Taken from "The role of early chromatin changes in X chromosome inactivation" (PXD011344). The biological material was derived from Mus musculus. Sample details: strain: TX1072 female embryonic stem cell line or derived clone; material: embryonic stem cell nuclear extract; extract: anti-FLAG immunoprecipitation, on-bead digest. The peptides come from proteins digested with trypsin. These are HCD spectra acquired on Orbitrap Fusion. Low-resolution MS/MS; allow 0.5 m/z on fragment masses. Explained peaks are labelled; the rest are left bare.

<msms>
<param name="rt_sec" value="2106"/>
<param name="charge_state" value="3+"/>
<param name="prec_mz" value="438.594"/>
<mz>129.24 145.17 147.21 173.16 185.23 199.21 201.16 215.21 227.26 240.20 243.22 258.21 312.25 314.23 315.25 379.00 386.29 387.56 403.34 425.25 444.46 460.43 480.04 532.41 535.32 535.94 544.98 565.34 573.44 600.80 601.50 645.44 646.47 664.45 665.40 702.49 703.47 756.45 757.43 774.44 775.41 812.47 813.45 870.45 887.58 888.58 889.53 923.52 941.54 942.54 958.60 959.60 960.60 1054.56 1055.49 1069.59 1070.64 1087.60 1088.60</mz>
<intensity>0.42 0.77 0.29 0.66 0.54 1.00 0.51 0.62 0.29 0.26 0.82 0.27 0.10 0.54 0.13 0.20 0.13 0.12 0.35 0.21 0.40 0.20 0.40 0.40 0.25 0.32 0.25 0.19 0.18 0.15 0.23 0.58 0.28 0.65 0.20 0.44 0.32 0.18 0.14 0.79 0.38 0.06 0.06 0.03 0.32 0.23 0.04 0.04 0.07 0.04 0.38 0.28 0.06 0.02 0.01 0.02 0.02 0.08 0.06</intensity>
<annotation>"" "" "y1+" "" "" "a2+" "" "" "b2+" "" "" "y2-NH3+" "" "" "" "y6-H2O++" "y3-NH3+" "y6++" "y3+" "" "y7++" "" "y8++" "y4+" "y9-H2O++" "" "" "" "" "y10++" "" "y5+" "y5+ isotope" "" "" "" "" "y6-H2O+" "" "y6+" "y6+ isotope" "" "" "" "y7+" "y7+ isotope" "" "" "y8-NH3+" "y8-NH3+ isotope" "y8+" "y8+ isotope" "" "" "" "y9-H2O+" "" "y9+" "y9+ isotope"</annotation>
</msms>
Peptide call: ILEALEIEKQK
Confidence in the match: 99%
Mods: none | Formula: C59H104N14O19 | Calculated monoisotopic mass: 1312.7602 Da | Share of listed intensity explained: 47% | Cleavages seen: 9 of 10 | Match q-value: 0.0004 | Protein match: Kinesin-like protein KIF14 (Kif14, L0N7N1) | Measured neutral mass: 1312.760 Da